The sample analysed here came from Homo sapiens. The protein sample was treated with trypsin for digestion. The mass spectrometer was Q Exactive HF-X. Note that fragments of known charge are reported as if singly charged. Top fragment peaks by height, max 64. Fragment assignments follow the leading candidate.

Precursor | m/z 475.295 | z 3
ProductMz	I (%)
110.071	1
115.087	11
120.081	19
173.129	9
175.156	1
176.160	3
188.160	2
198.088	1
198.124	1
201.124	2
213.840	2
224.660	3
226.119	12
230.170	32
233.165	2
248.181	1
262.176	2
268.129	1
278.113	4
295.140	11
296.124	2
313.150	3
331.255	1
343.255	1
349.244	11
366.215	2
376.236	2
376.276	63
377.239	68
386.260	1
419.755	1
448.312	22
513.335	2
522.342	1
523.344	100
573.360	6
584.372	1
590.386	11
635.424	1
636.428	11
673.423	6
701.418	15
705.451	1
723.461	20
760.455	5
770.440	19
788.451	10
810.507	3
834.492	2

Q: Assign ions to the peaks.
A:
ion	m/z
y1	376.276
y2	523.344
y2^2	262.176
y3	636.428
y4	723.461
b1	377.239
b3	573.360
b4	701.418
b5	788.451
y4-18	705.451
y5-17	834.492
b5-18	770.440
a1	349.244
a2	448.312
a4	673.423
a5	760.455
int. SL-28	173.129
int. PQ-28	198.124
int. SL	201.124
int. PQ	226.119
int. PQS-18	295.140
int. PQS	313.150
imm F	120.081
whole tag	230.170

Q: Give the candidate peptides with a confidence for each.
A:
1) [+229.1629]-FVPQSLFK[+229.1629], probability 99%

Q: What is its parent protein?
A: Gastric triacylglycerol lipase (LIPF, P07098), residues 216 to 223.

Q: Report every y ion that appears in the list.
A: y1, y2, y3 and y4.

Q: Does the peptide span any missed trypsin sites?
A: No missed sites.